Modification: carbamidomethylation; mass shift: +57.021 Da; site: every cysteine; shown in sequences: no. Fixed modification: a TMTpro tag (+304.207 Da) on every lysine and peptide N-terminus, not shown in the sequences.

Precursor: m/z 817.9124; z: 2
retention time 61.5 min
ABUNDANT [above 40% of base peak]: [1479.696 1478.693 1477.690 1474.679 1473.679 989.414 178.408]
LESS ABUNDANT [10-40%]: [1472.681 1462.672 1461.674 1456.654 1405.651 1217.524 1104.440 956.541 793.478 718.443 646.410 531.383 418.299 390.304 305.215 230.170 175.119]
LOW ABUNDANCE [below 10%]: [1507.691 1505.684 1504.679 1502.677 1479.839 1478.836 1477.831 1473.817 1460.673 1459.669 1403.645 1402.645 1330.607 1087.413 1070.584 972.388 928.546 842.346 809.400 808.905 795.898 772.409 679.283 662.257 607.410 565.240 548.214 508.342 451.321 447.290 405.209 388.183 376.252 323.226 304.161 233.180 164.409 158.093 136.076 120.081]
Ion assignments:
imm(F)	120.081
imm(Y)	136.076
y1-NH3	158.093
y1	175.119
y2	304.161
whole tag	305.215
y3-NH3	388.183
a1	390.304
y3	405.209
b1	418.299
b2	531.383
y4-NH3	548.214
y4	565.240
b3	646.410
y5-NH3	662.257
y5	679.283
b4	793.478
precursor-H2O^2	808.905
precursor-NH3^2	809.400
y6	842.346
a5	928.546
b5	956.541
y7-NH3	972.388
y7	989.414
b6	1070.584
y8-NH3	1087.413
y8	1104.440
y9	1217.524
Match: LLDFYNCTER 99%
Mods: only the fixed ones
Error: +0.5 ppm
Explained intensity: 39%
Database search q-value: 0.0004
Organism: Homo sapiens
Residues whose order the peaks leave open: none

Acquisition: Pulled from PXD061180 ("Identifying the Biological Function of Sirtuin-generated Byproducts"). Derived from Homo sapiens. Conditions of this sample: strain: HCT116; material: cell lysate; extract: soluble fraction after 48-58 °C heat gradient; multiplexed treatments: water control, O-acetyl-ADP-ribose, ADP-ribose, nicotinamide, NAD, AMP (1 mM each). Protease used: trypsin. Instrument and fragmentation method: Orbitrap Fusion Lumos, HCD.